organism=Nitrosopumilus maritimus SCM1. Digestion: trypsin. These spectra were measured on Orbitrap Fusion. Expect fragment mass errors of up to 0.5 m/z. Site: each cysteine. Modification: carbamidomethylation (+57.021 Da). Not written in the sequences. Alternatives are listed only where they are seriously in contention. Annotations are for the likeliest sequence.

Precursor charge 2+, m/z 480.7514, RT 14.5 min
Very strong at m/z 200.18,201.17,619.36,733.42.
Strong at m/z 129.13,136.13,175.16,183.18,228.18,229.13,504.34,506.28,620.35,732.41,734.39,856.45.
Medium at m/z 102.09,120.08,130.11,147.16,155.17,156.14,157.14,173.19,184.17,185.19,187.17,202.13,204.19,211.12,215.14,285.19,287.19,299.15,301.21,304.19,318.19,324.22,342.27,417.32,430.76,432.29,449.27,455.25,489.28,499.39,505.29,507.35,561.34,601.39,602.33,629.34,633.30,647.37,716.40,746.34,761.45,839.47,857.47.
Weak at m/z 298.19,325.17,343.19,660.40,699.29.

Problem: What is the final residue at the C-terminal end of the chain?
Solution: Lysine, i.e. K.

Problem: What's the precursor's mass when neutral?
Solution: In daltons, 959.488, from (m/z − 1.00728) × 2.

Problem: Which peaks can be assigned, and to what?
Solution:
619.36  y6
200.18  a2
733.42  y7
620.35  y6 iso1
506.28  y5
228.18  b2
734.39  y7 iso1
129.13  y1-H2O
318.19  y3
716.40  y7-NH3
187.17  y2-NH3
211.12  b2-NH3
507.35  y5 iso1
301.21  y3-NH3
147.16  y1
602.33  y6-NH3
342.27  b3
204.19  y2
601.39  y6-H2O
489.28  y5-NH3
324.22  b3-H2O
449.27  y4
432.29  y4-NH3
455.25  b4

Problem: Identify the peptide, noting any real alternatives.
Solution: NLNLGMNGK
Conf.: 99%